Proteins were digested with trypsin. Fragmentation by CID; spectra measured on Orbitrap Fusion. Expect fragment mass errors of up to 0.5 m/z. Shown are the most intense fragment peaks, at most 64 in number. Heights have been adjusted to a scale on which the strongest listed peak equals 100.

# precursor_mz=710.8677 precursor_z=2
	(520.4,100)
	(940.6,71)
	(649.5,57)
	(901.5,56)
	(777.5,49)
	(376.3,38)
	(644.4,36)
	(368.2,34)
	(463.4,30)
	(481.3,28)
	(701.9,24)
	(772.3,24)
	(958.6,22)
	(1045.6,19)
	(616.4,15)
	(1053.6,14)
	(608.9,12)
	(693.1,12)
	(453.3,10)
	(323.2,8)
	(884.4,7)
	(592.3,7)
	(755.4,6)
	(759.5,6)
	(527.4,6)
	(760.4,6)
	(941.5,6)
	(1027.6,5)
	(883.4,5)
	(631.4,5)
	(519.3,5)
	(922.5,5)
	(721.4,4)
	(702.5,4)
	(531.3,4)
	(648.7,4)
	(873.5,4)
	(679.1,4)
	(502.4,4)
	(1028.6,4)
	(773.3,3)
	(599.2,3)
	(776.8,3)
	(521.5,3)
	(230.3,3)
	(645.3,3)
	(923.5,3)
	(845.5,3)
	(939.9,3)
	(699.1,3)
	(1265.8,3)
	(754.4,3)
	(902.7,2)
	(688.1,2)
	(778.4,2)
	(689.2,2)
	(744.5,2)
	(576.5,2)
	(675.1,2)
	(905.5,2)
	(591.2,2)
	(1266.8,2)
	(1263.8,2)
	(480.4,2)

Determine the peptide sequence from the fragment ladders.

The neutral mass is 1419.721 Da for the 2+ precursor at m/z 710.8677.

Take water plus a proton (19.018) as the start and read the y series from the C-terminus:
y1 376.3: +357.3 = K(+229.16)
y2 463.4: +87.1 = S
y3 520.4: +57.0 = G
y4 649.5: +129.1 = E
y5 777.5: +128.0 = Q
y6 940.6: +163.1 = Y
y7 1053.6: +113.0 = L/I
Subtracting the last y ion from MH+: 367.1 = a gap, left open

b series, read from the N-terminus, beginning at a proton (1.007):
b(n) 368.2: +367.2 = a gap, left open
b(n) 481.3: +113.1 = L/I
b(n) 644.4: +163.1 = Y
b(n) 772.3: +127.9 = Q
b(n) 901.5: +129.2 = E
b(n) 958.6: +57.1 = G
b(n) 1045.6: +87.0 = S
MH+ - H2O - last b ion: 357.1 = K(+229.16)

Result: [gap 367.2]LYQEGSK(+229.16), incomplete where a mass is shown. L = Leu or Ile.

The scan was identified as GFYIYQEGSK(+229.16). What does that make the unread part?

GFY weighs 367.153, for the gap of 367.2.
The whole peptide comes to 1419.724 Da, against 1419.721 measured.

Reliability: 0.99
Assignments: b(3) = 368.2, y(1) = 376.3, a(4) = 453.3, y(2) = 463.4, b(4) = 481.3, y(3)-H2O = 502.4, y(3) = 520.4, y(3)+i = 521.5, y(7)(2+) = 527.4, y(8)(2+) = 608.9, a(5) = 616.4, y(4)-H2O = 631.4, b(5) = 644.4, b(5)+i = 645.3, y(4) = 649.5, prec-H2O(2+) = 701.9, a(6) = 744.5, b(6)-H2O = 754.4, b(6)-NH3 = 755.4, y(5)-H2O = 759.5, b(6) = 772.3, b(6)+i = 773.3, y(5) = 777.5, y(5)+i = 778.4, a(7) = 873.5, b(7)-H2O = 883.4, b(7)-NH3 = 884.4, b(7) = 901.5, y(6)-H2O = 922.5, y(6) = 940.6, b(8) = 958.6, b(9)-H2O = 1027.6, b(9) = 1045.6, y(7) = 1053.6